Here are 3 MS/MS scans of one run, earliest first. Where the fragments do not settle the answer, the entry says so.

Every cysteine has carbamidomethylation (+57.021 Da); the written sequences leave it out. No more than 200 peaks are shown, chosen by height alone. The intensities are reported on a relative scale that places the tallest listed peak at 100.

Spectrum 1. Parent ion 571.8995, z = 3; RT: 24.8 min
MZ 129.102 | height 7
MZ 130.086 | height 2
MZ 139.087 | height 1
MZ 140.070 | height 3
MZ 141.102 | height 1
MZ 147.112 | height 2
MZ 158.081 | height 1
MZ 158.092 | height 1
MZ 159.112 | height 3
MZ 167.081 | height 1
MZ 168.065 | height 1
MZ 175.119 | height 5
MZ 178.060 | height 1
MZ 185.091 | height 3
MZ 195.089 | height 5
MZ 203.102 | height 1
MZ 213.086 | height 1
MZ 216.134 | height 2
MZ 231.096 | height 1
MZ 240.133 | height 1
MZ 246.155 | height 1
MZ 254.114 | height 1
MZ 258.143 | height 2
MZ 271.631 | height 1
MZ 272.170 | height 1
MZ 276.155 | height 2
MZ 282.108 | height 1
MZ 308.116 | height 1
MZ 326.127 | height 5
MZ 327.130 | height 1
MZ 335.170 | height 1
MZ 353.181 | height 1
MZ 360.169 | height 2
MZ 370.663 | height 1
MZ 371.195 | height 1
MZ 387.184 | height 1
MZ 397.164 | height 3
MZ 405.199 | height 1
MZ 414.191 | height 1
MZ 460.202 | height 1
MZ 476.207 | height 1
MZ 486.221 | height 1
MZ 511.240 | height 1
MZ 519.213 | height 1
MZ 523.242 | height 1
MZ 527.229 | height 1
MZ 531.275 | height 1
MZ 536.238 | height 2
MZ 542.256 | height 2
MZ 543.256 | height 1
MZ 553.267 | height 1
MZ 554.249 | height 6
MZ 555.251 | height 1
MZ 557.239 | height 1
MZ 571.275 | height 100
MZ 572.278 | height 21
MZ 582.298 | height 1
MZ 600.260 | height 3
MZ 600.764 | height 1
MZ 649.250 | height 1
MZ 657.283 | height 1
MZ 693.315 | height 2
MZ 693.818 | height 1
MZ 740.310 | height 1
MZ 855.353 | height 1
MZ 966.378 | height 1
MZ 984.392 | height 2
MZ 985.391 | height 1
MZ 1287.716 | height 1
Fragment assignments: 129.102 -> y1-H2O, 130.086 -> y1-NH3, 147.112 -> y1, 203.102 -> y3++, 213.086 -> b2-H2O, 231.096 -> b2, 258.143 -> y2-H2O, 271.631 -> y4++, 276.155 -> y2, 370.663 -> y6-H3PO4++, 387.184 -> y3-H2O, 405.199 -> y3, 460.202 -> int SKED, 486.221 -> b5-H2O, 542.256 -> y4, 543.256 -> y4 iso1, 600.260 -> y10-H3PO4++, 600.764 -> y10-H3PO4++ iso1, 649.250 -> y10++, 657.283 -> y5, 693.315 -> y12-H3PO4++, 693.818 -> y12-H3PO4++ iso1, 855.353 -> y7-H3PO4, 984.392 -> y8-H3PO4, 985.391 -> y8-H3PO4 iso1
Assignment: ETSVSKEDT(ph)DHEEK 95% / ETSVS(ph)KEDTDHEEK 5%
The doubt is over which residue is modified.

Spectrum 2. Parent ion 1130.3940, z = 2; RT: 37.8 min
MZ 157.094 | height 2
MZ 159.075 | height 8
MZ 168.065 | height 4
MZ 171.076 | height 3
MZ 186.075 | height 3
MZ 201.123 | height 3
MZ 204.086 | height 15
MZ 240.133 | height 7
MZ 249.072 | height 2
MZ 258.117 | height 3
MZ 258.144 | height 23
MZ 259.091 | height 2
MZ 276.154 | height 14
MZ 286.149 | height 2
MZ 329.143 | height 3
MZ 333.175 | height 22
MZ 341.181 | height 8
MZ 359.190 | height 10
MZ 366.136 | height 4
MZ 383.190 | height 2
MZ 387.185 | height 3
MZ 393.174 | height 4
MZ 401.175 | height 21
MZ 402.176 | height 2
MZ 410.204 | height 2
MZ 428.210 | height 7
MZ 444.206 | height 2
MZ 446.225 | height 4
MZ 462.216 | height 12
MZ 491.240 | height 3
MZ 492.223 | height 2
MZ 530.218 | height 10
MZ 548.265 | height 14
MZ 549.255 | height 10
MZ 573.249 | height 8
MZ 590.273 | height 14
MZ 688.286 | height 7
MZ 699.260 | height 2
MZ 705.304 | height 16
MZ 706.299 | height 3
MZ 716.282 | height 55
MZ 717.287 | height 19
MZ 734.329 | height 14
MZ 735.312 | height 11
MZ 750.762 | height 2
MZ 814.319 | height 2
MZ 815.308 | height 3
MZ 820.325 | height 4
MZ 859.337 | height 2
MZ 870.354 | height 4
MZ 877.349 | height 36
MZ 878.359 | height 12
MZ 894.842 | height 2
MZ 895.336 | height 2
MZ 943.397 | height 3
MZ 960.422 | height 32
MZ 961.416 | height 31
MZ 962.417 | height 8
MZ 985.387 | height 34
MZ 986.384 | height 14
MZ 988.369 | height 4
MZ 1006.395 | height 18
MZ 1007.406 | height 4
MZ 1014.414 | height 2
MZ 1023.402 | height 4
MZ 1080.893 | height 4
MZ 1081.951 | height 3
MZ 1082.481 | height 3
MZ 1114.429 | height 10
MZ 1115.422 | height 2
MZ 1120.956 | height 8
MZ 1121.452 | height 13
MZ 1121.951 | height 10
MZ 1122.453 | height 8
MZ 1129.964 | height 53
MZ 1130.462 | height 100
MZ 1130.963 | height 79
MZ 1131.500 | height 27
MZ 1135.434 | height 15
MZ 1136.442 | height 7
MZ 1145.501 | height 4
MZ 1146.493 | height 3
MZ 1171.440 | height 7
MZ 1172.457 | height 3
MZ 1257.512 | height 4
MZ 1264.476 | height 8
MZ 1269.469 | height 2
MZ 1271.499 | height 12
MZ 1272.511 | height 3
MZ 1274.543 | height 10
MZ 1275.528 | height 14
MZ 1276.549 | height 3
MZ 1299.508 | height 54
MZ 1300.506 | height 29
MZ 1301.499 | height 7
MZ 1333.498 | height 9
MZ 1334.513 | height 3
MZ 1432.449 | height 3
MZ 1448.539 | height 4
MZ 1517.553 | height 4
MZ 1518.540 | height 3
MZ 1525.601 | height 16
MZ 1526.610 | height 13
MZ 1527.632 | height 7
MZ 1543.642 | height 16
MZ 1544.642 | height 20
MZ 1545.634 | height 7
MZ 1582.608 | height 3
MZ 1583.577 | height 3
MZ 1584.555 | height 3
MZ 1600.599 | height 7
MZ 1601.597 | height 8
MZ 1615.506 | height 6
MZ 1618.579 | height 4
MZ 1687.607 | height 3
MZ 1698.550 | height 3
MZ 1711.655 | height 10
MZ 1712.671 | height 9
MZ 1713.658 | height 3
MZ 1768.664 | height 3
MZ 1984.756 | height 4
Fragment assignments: 159.075 -> b2, 240.133 -> b3-H2O, 258.144 -> b3, 276.154 -> y2, 333.175 -> y3, 341.181 -> b4-H2O, 359.190 -> b4, 428.210 -> b5-H2O, 444.206 -> y4-H2O, 446.225 -> b5, 462.216 -> y4, 573.249 -> y5-NH3, 590.273 -> y5, 705.304 -> y6, 820.325 -> y7, 859.337 -> y8-H2O, 877.349 -> y8, 878.359 -> y8 iso1, 988.369 -> y9-H2O, 1006.395 -> y9, 1007.406 -> y9 iso1, 1135.434 -> y10, 1136.442 -> y10 iso1, 1264.476 -> y11, 1333.498 -> y12-H3PO4, 1448.539 -> y13-H3PO4, 1615.506 -> y14-H3PO4
Assignment: TGVTSTS(ph)DS(ph)EEEGDDQEGEK 75% / TGVTST(ph)SDS(ph)EEEGDDQEGEK 20%
The doubt is over which residue is modified.
Probable co-eluting peptide: REDEGEPGDEGQPEGEGSQEK, charge 2, m/z 1129.96; its peaks: 286.149 -> b2, 401.175 -> b3, 491.240 -> y4, 530.218 -> b4, 548.265 -> y5, 716.282 -> b6, 734.329 -> y7, 870.354 -> b8, 960.422 -> y9, 985.387 -> b9, 1114.429 -> b10, 1145.501 -> y11, 1171.440 -> b11, 1274.543 -> y12, 1299.508 -> b12, 1525.601 -> b14, 1543.642 -> y15, 1582.608 -> b15, 1711.655 -> b16

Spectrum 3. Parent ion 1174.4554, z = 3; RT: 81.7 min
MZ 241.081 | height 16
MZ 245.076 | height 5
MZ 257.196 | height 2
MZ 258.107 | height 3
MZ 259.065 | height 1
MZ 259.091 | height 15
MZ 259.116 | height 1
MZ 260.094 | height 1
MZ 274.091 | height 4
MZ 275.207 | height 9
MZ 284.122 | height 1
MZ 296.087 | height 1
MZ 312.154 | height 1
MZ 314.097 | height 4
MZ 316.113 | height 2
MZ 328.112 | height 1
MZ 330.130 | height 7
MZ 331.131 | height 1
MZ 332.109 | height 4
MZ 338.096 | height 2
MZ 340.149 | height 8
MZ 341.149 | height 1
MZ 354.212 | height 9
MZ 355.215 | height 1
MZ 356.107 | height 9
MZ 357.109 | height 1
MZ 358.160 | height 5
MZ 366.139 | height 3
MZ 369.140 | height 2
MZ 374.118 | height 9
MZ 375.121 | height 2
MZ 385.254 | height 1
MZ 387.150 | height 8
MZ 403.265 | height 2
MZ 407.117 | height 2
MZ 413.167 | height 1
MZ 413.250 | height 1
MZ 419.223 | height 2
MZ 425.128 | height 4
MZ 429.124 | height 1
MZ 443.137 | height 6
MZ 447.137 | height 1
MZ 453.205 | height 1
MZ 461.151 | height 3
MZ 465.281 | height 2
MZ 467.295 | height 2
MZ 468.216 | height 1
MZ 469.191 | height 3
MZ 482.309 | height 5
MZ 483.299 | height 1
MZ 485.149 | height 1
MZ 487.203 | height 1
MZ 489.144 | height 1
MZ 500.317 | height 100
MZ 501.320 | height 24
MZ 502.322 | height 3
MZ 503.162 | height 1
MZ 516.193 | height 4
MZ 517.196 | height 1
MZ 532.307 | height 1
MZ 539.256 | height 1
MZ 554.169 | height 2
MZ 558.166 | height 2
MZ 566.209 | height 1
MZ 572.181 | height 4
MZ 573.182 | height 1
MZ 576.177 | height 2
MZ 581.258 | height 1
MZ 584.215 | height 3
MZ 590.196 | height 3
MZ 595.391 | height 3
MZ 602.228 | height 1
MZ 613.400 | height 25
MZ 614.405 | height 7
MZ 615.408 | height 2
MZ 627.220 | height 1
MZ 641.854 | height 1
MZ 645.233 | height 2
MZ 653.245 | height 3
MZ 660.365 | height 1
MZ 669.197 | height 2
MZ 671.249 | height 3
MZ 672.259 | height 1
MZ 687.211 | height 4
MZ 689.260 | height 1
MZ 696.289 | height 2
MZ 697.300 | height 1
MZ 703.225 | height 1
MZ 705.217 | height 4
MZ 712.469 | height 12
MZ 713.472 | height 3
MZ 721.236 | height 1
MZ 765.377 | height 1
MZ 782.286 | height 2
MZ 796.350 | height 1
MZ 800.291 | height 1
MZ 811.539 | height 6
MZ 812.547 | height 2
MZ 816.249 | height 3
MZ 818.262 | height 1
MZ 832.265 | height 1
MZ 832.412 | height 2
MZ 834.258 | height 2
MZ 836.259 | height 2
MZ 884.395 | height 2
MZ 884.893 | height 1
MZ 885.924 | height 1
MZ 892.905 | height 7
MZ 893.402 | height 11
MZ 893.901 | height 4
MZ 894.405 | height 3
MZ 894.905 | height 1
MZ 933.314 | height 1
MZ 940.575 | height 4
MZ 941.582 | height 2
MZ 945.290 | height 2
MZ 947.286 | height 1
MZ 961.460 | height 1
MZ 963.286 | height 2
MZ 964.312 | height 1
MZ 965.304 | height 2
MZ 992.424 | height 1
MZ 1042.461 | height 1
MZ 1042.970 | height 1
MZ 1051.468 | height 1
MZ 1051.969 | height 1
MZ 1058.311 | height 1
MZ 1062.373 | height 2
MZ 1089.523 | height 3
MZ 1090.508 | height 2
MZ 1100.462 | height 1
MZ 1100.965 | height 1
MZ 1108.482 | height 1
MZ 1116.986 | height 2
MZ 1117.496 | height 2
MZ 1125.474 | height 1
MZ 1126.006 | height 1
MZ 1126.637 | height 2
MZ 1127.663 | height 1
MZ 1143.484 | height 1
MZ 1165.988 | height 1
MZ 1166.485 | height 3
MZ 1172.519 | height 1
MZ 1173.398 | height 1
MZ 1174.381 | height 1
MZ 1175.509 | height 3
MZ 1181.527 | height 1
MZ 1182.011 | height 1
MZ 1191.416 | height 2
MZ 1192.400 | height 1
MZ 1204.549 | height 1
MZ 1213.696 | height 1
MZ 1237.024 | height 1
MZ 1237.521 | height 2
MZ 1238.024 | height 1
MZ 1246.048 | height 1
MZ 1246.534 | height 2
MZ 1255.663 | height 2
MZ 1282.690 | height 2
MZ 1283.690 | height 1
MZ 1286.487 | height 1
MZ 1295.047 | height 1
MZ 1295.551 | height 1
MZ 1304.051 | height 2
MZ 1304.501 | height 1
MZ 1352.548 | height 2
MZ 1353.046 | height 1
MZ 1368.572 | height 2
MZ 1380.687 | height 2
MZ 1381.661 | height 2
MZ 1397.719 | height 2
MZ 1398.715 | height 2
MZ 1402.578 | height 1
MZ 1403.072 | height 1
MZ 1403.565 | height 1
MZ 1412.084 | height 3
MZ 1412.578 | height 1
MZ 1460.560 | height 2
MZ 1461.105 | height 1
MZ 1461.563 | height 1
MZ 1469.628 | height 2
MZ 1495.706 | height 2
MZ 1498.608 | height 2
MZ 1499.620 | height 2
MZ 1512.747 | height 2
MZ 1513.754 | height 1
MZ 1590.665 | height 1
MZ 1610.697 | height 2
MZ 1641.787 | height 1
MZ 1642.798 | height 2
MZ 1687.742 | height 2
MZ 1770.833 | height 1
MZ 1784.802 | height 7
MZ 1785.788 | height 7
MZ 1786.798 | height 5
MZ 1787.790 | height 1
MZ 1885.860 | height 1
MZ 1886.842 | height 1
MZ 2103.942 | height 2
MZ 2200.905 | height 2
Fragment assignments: 241.081 -> int EE-H2O, 245.076 -> int ED, 257.196 -> y2-H2O, 259.091 -> int EE, 260.094 -> int EE iso1, 275.207 -> y2, 314.097 -> int EDS-H2O, 316.113 -> int GEE, 332.109 -> int EDS, 340.149 -> b3-H2O, 341.149 -> b3-H2O iso1, 354.212 -> int PQK, 355.215 -> int PQK iso1, 356.107 -> int EED-H2O, 357.109 -> int EED-H2O iso1, 358.160 -> b3, 374.118 -> int EED, 375.121 -> int EED iso1, 385.254 -> y3-H2O, 403.265 -> y3, 447.137 -> int DSED, 461.151 -> int EEDS, 467.295 -> int IPQK, 469.191 -> b4-H2O, 482.309 -> y4-H2O, 487.203 -> b4, 489.144 -> int DEED, 500.317 -> y4, 501.320 -> y4 iso1, 502.322 -> y4 iso2, 503.162 -> int EDEE, 584.215 -> b5-H2O, 602.228 -> b5, 613.400 -> y5, 614.405 -> y5 iso1, 615.408 -> y5 iso2, 641.854 -> y12-H3PO4++, 671.249 -> b6-H2O, 689.260 -> b6, 712.469 -> y6, 713.472 -> y6 iso1, 800.291 -> b7-H2O, 811.539 -> y7, 812.547 -> y7 iso1, 885.924 -> y16-H3PO4++, 940.575 -> y8, 941.582 -> y8 iso1, 992.424 -> y17++, 1051.468 -> y19-H3PO4++, 1051.969 -> y19-H3PO4++ iso1, 1062.373 -> b9, 1100.462 -> y19++, 1100.965 -> y19++ iso1, 1116.986 -> y20-H3PO4++, 1117.496 -> y20-H3PO4++ iso1, 1126.637 -> y10, 1165.988 -> y20++, 1181.527 -> y21-H3PO4++, 1191.416 -> b10, 1246.048 -> y22-H3PO4++, 1282.690 -> y12-H3PO4, 1283.690 -> y12-H3PO4 iso1, 1352.548 -> y23++, 1353.046 -> y23++ iso1, 1380.687 -> y12, 1397.719 -> y13-H3PO4, 1398.715 -> y13-H3PO4 iso1, 1460.560 -> y25++, 1495.706 -> y13, 1512.747 -> y14-H3PO4, 1513.754 -> y14-H3PO4 iso1, 1641.787 -> y15-H3PO4, 1642.798 -> y15-H3PO4 iso1, 1770.833 -> y16-H3PO4, 1885.860 -> y17-H3PO4
Assignment: EVEEDSEDEEMSEDEEDDSS(ph)GEEVVIPQKK 45% / EVEEDSEDEEMSEDEEDDS(ph)SGEEVVIPQKK 40%
The doubt is over which residue is modified.

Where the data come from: Organisms in this study: Macaca mulatta and Rattus norvegicus. Digestion was done with trypsin. The mass spectrometer was Q Exactive.